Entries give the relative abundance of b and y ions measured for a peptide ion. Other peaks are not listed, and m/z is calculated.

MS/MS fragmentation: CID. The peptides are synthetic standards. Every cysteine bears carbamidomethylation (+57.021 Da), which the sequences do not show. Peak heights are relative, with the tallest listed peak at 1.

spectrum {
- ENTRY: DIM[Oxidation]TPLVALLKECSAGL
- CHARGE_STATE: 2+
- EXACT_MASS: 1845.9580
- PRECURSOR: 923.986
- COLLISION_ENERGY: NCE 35
m/z (Th)	Relative	assignment
260.160	0.01	y3
347.193	0.04	y4
376.154	0.08	b3
439.226	0.01	y8^2
477.201	0.11	b4
507.223	0.06	y5
531.287	0.02	y10^2
574.254	0.01	b5
606.357	0.01	b11^2
636.266	0.09	y6
637.363	0.04	y12^2
685.889	0.03	y13^2
687.338	0.09	b6
736.413	0.04	y14^2
750.894	0.04	b13^2
764.361	1.00	y7
786.407	0.37	b7
794.410	0.15	b14^2
809.931	0.09	y15^2
829.928	0.57	b15^2
857.444	0.26	b8
858.439	0.54	b16^2
866.473	0.06	y16^2
877.445	0.57	y8
970.528	0.28	b9
990.529	0.46	y9
1061.566	0.88	y10
1083.612	0.49	b10
1160.634	0.18	y11
1211.707	0.05	b11
1273.718	0.04	y12
1340.749	0.11	b12
1370.771	0.46	y13
1471.819	0.11	y14
1500.780	0.13	b13
1587.812	0.03	b14
1618.854	0.01	y15
1658.849	0.01	b15
1715.871	0.01	b16
}

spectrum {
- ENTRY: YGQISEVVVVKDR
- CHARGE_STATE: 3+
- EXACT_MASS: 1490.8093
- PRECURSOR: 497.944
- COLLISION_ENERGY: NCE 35
m/z (Th)	Relative	assignment
175.119	0.08	y1
209.624	0.01	y3^2
221.092	0.14	b2
259.158	0.02	y4^2
290.146	0.02	y2
308.692	0.05	y5^2
349.151	0.30	b3
358.227	0.04	y6^2
407.761	0.09	y7^2
462.235	0.15	b4
472.282	0.14	y8^2
515.798	1.00	y9^2
517.309	0.17	y4
549.267	0.03	b5
572.340	0.71	y10^2
616.378	0.08	y5
636.370	0.63	y11^2
659.356	0.11	b12^2
664.880	0.85	y12^2
678.309	0.09	b6
715.446	0.02	y6
777.378	0.02	b7
814.515	0.01	y7
876.446	0.02	b8
943.557	0.01	y8
975.515	0.01	b9
1030.589	0.01	y9
1074.583	0.01	b10
1143.673	0.01	y10
1202.678	0.01	b11
}

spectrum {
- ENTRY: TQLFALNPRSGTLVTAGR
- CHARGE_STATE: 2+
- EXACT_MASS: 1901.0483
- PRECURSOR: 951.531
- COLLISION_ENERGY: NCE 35
m/z (Th)	Relative	assignment
303.178	0.09	y3
343.198	0.30	b3
404.225	0.30	y4
431.243	0.04	y9^2
490.266	0.13	b4
503.294	0.24	y5
509.294	0.06	y10^2
521.296	0.04	b9^2
557.820	0.79	y11^2
561.303	0.30	b5
593.322	0.03	b11^2
614.841	0.25	y12^2
616.378	0.21	y6
643.846	0.13	b12^2
671.383	0.19	y13^2
674.387	0.24	b6
700.388	0.11	b13^2
706.902	0.22	y14^2
717.425	0.13	y7
774.447	0.57	y8
780.436	0.22	y15^2
788.430	0.14	b7
800.446	0.22	b15^2
835.965	0.07	b16^2
836.978	0.62	y16^2
861.479	1.00	y9
864.476	0.21	b17^2
885.483	0.23	b8
901.008	0.27	y17^2
1017.580	0.05	y10
1041.584	0.43	b9
1114.633	0.36	y11
1128.616	0.21	b10
1185.637	0.12	b11
1228.676	0.11	y12
1286.685	0.22	b12
1341.760	0.08	y13
1399.769	0.26	b13
1412.797	0.03	y14
1498.838	0.60	b14
1559.865	0.02	y15
1599.885	0.24	b15
1670.922	0.09	b16
1672.949	0.03	y16
1727.944	0.54	b17
}

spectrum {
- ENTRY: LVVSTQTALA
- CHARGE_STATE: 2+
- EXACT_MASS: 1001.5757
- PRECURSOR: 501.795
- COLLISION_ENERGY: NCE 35
m/z (Th)	Relative	assignment
203.139	0.19	y2
213.160	0.22	b2
274.176	0.08	y3
312.228	0.21	b3
375.224	0.26	y4
399.260	0.15	b4
500.308	0.01	b5
503.282	0.01	y5
604.330	0.18	y6
628.366	0.26	b6
691.362	0.27	y7
729.414	0.09	b7
790.430	0.11	y8
800.451	1.00	b8
889.499	0.05	y9
913.535	0.36	b9
}

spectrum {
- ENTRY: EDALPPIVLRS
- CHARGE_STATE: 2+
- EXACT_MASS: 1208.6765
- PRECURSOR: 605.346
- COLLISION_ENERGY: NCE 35
m/z (Th)	Relative	assignment
245.077	0.02	b2
262.151	0.01	y2
294.197	0.01	y5^2
316.114	0.15	b3
342.724	0.02	y6^2
375.235	0.04	y3
391.250	0.57	y7^2
429.198	0.22	b4
447.792	0.01	y8^2
474.303	0.09	y4
483.311	0.01	y9^2
526.251	0.01	b5
552.824	0.05	b10^2
587.388	0.03	y5
623.304	0.01	b6
684.440	0.05	y6
736.388	0.03	b7
781.493	1.00	y7
835.456	0.02	b8
894.577	0.03	y8
948.540	0.01	b9
965.614	0.02	y9
1080.641	0.01	y10
1104.641	0.01	b10
}

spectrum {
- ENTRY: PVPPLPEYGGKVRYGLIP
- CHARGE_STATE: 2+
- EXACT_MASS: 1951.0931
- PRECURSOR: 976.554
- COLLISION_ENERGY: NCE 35
m/z (Th)	Relative	assignment
504.318	0.01	b5
530.319	0.01	y10^2
562.324	0.01	y5
601.371	0.01	b6
718.425	0.01	y6
724.898	0.01	y13^2
730.413	0.01	b7
777.427	0.01	b14^2
781.440	0.01	y14^2
817.493	0.01	y7
829.967	0.01	y15^2
862.480	0.02	b16^2
878.493	1.00	y16^2
893.477	0.01	b8
919.022	0.11	b17^2
928.027	0.02	y17^2
950.498	0.01	b9
1002.609	0.01	y9
1059.631	0.01	y10
1222.694	0.01	y11
1234.683	0.02	b12
1390.784	0.01	b13
1448.790	0.04	y13
1561.874	0.01	y14
1658.927	0.01	y15
1755.979	0.01	y16
}

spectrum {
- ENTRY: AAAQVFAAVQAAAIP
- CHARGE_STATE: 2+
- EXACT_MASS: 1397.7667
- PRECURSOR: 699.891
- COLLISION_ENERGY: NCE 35
m/z (Th)	Relative	assignment
214.119	0.01	b3
229.155	0.04	y2
300.192	0.01	y3
342.177	0.03	b4
371.229	0.01	y4
441.246	0.11	b5
442.266	0.02	y5
570.325	0.10	y6
588.314	0.09	b6
659.351	0.14	b7
669.393	0.12	y7
730.388	0.11	b8
740.430	0.04	y8
811.467	0.03	y9
829.457	0.17	b9
957.515	0.05	b10
958.536	0.06	y10
1028.552	0.04	b11
1057.604	0.02	y11
1099.589	0.08	b12
1170.627	0.87	b13
1185.663	0.01	y12
1256.700	0.01	y13
1283.711	1.00	b14
1327.737	0.01	y14
}